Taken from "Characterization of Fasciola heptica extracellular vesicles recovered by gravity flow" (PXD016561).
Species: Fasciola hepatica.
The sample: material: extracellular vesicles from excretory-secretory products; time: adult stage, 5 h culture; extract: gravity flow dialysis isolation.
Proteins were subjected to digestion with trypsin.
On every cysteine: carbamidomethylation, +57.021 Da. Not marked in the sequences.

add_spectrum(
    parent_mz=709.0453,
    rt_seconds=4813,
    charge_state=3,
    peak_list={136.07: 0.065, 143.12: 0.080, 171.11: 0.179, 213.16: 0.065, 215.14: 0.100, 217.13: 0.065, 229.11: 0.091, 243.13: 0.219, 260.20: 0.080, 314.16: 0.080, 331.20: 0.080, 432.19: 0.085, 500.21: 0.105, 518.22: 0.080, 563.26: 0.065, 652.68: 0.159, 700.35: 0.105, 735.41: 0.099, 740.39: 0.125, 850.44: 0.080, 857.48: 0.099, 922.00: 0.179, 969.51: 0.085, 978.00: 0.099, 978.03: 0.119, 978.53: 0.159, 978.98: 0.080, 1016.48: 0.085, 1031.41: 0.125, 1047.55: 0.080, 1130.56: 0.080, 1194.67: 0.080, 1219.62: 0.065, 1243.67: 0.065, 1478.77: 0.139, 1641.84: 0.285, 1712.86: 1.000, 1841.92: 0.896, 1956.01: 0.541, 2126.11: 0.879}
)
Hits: {"AVIEAYGEVSKKDFEQALK": "firm, 99%"}
Formula: C96H153N23O31; Monoisotopic mass: 2124.1103 Da; Bonds covered: 9 of 18; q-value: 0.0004; From protein: Annexin (D915_003086, A0A4E0S0Z4)
What each peak is: y15 = 1712.86 | y16 = 1841.92 | y14 = 1641.84 | int(IE) = 243.13 | b2 = 171.11 | y8 = 978.53 | y13 = 1478.77 | y6 = 735.41 | y17^2 = 978.00 | y17-NH3^2 = 969.51 | y2 = 260.20 | a2 = 143.12 | y7 = 850.44 | b11-NH3 = 1130.56 | immonium Y = 136.07